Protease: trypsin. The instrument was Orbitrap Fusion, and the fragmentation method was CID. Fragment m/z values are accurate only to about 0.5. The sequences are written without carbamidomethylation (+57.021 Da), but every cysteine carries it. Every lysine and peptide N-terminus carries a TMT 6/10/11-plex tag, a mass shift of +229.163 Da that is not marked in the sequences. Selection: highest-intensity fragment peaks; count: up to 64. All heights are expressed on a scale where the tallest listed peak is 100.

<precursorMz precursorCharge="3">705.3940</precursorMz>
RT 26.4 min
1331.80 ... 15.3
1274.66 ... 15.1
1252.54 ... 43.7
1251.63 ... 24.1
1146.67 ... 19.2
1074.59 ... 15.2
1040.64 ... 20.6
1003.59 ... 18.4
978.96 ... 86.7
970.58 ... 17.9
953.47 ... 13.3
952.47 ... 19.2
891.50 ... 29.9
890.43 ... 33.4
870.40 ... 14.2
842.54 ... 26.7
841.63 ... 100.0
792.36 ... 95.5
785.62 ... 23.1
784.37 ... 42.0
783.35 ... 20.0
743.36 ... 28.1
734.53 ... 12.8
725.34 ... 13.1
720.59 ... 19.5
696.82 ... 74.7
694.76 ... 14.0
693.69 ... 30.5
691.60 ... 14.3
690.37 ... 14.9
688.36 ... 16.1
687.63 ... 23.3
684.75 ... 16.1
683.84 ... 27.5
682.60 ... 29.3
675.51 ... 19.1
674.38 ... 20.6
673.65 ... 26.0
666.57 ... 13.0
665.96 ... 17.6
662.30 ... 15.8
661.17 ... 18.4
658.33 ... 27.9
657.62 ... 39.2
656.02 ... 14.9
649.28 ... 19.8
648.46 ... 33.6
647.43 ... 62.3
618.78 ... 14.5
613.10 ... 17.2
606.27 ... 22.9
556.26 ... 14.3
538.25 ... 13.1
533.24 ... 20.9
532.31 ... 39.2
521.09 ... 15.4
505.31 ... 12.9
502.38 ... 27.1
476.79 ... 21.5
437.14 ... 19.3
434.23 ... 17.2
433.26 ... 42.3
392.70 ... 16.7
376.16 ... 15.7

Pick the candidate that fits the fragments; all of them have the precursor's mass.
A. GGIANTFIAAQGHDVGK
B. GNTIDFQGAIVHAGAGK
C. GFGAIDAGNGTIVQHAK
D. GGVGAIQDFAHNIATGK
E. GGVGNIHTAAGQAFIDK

Answer: A
Compare the matched b and y ions: 18 for A, 5 for B, 5 for C, 8 for D and 4 for E.

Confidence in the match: confident, 99%
Fragment annotation:
ion	m/z
b15++	841.63
b14++	792.36
y4	647.43
y2	433.26
y5	784.37
y3	532.31
y4 M+1	648.46
b7	890.43
b6	743.36
b8++	502.38
y8	1040.64
y7-NH3	952.47
b8	1003.59
b12++	665.96
y10++	613.10
y2 M+1	434.23
y5++	392.70
y1	376.16
b9	1074.59
y9++	556.26
b16++	870.40
y7-NH3 M+1	953.47
b9++	538.25
b6-H2O or b13-H2O++	725.34
b13++	734.53